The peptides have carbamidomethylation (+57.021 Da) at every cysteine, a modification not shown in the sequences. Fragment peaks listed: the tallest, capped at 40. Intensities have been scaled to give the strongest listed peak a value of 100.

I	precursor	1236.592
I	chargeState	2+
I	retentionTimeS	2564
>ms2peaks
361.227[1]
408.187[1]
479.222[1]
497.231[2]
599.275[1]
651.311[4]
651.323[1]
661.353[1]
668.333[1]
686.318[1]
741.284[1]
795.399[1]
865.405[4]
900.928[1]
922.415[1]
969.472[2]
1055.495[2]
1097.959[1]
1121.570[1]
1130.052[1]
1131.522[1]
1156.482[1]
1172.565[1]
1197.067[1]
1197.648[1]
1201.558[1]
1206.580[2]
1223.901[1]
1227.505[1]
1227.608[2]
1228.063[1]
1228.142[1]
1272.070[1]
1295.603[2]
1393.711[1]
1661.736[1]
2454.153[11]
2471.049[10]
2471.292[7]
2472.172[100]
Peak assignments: 865.405 [y8]; 1172.565 [y24^2]; 1295.603 [y12-H2O]; 497.231 [b6-NH3]; 668.333 [b8-H2O]; 1055.495 [b12-NH3]; 1661.736 [b18-NH3]; 1228.063 [p-NH3^2]; 2472.172 [p]
Sequences that fit:
1) QLGGSATAGLESSM[+15.9949]STLAGNFDSVR 0.60
2) anything else 0.40
Precursor neutral mass: 2471.169 Da

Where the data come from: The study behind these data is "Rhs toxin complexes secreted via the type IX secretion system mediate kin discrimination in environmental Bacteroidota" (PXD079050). Sample organism: Chryseobacterium nematophagum. The study asks how Rhs toxin complexes (RtnA, RtnB, RtnC) of Chryseobacterium nematophagum are secreted and whether secretion depends on the type IX secretion system. Culture supernatant proteins (secretomes) from wild type and a T9SS mutant were compared by label-free proteomics, three replicates each. Digested with trypsin. The mass spectrometer used for acquisition was timsTOF HT.